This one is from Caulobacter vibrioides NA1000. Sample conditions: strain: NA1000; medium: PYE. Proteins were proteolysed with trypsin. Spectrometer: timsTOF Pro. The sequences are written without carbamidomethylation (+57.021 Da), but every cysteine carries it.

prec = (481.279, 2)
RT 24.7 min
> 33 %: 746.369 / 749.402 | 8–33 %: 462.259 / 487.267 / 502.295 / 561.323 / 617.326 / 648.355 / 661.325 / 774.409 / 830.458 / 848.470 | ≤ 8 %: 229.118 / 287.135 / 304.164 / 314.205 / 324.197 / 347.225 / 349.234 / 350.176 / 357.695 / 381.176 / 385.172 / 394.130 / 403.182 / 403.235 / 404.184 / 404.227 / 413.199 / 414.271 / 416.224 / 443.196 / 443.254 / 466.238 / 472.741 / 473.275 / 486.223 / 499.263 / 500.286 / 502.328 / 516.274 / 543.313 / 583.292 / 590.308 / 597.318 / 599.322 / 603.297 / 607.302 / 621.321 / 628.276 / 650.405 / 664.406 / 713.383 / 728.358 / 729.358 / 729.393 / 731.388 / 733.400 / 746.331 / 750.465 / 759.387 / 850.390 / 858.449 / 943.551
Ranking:
* IVTSVDLSK (99%)
Modifications: none; Elemental formula: C42H76N10O15; Monoisotopic mass: 960.5492 Da; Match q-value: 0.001; Source protein: Thioredoxin reductase (CCNA_02964, A0A0H3CAF0); Protein positions: 86-94; Protein's organism: Caulobacter vibrioides; Observed mass: 960.543 Da
What each peak is: y3 = 347.225 | y4 = 462.259 | y5 = 561.323 | y6 = 648.355 | y7 = 749.402 | y8 = 848.470 | b3 = 314.205 | y5-18 = 543.313 | y7-18 = 731.388 | y8-18 = 830.458 | y8-17^2 = 416.224 | b6-18 = 597.318 | int DL = 229.118 | int TSVD = 403.182